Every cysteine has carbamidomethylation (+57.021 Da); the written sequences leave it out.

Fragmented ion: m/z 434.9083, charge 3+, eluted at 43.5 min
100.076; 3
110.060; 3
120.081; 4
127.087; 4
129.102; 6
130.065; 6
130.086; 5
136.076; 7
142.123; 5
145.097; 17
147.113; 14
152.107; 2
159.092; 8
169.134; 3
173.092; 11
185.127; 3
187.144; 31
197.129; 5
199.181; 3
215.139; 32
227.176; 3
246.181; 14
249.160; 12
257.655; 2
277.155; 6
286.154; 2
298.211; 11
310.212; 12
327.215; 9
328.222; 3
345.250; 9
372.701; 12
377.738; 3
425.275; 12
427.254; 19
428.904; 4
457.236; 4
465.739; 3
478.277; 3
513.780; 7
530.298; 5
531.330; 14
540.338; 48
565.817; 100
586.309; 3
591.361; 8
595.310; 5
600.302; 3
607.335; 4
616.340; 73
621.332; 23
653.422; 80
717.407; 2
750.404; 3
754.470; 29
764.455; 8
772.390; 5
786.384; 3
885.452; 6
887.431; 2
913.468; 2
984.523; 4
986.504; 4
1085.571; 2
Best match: ATARWWWVVK, secure, 99%
Modifications: none
Elemental formula: C65H91N17O12
Monoisotopic mass: 1301.7033 Da
Error: -0.2 ppm
Neutral mass: 1301.703 Da
Residues whose order the peaks leave open: R4-W5
Marked peaks:
129.102	y1-18
130.086	y1-17
145.097	a2
147.113	y1
159.092	imm(W)
173.092	b2
246.181	y2
257.655	y4-17(2+)
328.222	y3-17
345.250	y3
428.904	precursor-18(3+)
530.298	y7(2+)
531.330	y4
565.817	y8(2+)
586.309	b5
600.302	ARWW internal
607.335	y9-18(2+)
616.340	y9(2+)
717.407	y5
772.390	b6

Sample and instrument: Sample conditions: run type: standard. Fragmentation was done with HCD. These are synthetic peptides, not a digest.